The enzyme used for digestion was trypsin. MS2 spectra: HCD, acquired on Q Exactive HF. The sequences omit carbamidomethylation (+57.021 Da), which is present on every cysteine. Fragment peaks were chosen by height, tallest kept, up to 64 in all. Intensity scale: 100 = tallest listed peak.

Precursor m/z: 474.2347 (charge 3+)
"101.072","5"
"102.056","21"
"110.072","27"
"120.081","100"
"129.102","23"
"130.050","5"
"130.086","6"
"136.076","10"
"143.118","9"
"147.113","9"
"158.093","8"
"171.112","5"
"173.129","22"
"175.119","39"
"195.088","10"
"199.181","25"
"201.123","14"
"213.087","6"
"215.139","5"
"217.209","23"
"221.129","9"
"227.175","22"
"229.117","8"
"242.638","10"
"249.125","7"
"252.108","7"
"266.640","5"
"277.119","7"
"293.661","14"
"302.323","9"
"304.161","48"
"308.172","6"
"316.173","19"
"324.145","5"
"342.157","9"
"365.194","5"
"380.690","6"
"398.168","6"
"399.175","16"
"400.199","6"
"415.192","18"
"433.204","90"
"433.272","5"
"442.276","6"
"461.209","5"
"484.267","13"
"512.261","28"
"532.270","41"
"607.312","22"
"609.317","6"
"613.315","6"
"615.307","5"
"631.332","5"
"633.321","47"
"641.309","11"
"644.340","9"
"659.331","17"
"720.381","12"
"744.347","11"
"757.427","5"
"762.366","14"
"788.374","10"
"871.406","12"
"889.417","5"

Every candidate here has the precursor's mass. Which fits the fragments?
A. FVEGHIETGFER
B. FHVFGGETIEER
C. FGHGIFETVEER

C
Number of matched b and y ions: 3 for A, 3 for B and 13 for C.

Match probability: 99%
Fragment annotation:
| m/z | ion |
|---|---|
| 175.12 | y1+ +R |
| 304.16 | y2+ +E |
| 433.20 | y3+ +E |
| 532.27 | y4+ +V |
| 266.64 | y4++ |
| 633.32 | y5+ +T |
| 762.37 | y6+ +E |
| 342.16 | b3+ +FGH |
| 399.18 | b4+ +G |
| 512.26 | b5+ +I |
| 659.33 | b6+ +F |
| 788.37 | b7+ +E |
| 889.42 | b8+ +T |
| 158.09 | y1-NH3+ |
| 415.19 | y3-H2O+ |
| 615.31 | y5-H2O+ |
| 744.35 | y6-H2O+ |
| 324.15 | b3-H2O+ |
| 871.41 | b8-H2O+ |
| 484.27 | a5+ |
| 631.33 | a6+ |
| 143.12 | internal-GI-CO |
| 171.11 | internal-GI |
| 173.13 | internal-TV-CO |
| 195.09 | internal-GH |
| 201.12 | internal-TV |
| 229.12 | internal-VE |
| 249.13 | internal-FE-CO |
| 252.11 | internal-GHG |
| 277.12 | internal-FE |
| 308.17 | internal-HGI |
| 365.19 | internal-GHGI |
| 102.06 | imm E |
| 110.07 | imm H |
| 120.08 | imm F |